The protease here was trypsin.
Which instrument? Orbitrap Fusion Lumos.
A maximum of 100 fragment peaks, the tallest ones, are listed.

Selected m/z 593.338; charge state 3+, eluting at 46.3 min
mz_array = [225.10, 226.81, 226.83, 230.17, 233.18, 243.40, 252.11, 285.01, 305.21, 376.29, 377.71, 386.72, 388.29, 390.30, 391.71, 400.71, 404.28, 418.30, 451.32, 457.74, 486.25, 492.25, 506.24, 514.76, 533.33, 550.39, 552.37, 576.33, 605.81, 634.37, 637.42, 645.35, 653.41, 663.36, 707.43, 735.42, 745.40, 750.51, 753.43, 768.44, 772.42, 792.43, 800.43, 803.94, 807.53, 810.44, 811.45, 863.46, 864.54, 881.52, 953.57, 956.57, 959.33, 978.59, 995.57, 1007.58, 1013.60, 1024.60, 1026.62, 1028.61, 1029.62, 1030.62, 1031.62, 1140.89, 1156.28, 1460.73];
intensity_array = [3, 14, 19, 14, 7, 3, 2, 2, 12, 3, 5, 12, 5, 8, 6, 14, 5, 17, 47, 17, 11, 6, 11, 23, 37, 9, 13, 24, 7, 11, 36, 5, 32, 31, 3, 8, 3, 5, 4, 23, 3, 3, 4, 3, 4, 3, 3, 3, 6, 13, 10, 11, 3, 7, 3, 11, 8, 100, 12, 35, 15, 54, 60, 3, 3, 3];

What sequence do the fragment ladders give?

The neutral mass of the precursor (m/z 593.338, 3+) is 1776.992 Da.

y ions in order from the C-terminus, measured from water plus a proton (19.018):
y1 451.32: +432.30 = K(+304.21)
y2 550.39: +99.07 = V
y3 637.42: +87.03 = S
y4 750.51: +113.09 = L/I
y5 807.53: +57.02 = G
y6 864.54: +57.01 = G
y7 978.59: +114.05 = N
Last y ion to whole peptide (MH+): 799.41 = a stretch of undetermined residues

b series, read from the N-terminus, starting from a proton (1.007):
b1 404.28: +403.27 = V with the terminal +304.21
b3 576.33: +172.05 = tentatively D + G, order unknown
b4 663.36: +87.03 = S
b5 800.43: +137.07 = H

Together the steps give (tmtpro)-V<172.05>SHNGGLSVK(tmtpro), with each open stretch written as its mass. I and L are not distinguished.

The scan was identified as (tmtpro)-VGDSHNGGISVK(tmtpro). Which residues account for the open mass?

172.05 = GD (calculated 172.048)
The peptide's calculated mass is 1776.998 Da.

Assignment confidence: confident
Matched peaks: intact tag = 305.21 | a(1) = 376.29 | b(5)-H2O^2 = 391.71 | b(5)^2 = 400.71 | b(1) = 404.28 | y(1) = 451.32 | b(6)^2 = 457.74 | b(7)^2 = 486.25 | b(8)-NH3^2 = 506.24 | b(8)^2 = 514.76 | y(2) = 550.39 | b(3) = 576.33 | b(10)-H2O^2 = 605.81 | y(3) = 637.42 | b(4)-H2O = 645.35 | b(4) = 663.36 | y(4) = 750.51 | a(5) = 772.42 | b(5) = 800.43 | y(5) = 807.53 | y(6) = 864.54 | y(7) = 978.59